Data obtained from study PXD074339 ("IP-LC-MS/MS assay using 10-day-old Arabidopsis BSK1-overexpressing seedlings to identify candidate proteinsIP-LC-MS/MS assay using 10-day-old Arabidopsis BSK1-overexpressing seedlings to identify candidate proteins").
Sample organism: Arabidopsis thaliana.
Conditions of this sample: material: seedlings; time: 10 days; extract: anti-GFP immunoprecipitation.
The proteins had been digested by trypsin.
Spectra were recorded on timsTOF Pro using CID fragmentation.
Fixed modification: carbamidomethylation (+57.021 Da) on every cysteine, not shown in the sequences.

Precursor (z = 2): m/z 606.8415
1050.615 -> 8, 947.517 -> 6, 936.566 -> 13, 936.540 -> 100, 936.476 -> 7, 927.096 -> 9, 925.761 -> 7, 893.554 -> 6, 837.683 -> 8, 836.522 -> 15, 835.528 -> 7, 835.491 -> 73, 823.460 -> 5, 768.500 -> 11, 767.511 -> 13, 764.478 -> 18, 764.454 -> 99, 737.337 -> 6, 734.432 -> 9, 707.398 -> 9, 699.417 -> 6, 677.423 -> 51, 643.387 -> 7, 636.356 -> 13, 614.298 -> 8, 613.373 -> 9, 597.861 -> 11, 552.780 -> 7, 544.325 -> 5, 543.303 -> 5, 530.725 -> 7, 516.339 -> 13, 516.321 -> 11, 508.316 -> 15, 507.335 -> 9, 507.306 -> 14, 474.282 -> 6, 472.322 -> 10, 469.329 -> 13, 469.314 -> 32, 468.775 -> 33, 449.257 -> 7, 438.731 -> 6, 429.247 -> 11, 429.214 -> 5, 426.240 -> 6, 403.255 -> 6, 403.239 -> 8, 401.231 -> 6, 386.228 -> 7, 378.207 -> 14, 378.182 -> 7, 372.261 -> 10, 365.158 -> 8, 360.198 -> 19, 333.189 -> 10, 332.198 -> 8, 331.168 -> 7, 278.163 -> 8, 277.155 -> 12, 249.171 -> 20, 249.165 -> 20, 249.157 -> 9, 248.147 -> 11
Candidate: YLTASAVFRGK
Certainty: fairly confident
Calculated monoisotopic mass: 1211.6663 Da
Residues the ladder does not order: Y1-L2, A6-V7, F8-K11
Marked peaks:
507.306  y4
677.423  y6
764.454  y7
835.491  y8
936.540  y9
468.775  y9++
277.155  b2
378.207  b3
360.198  b3-H2O
249.165  a2
331.168  internal TASA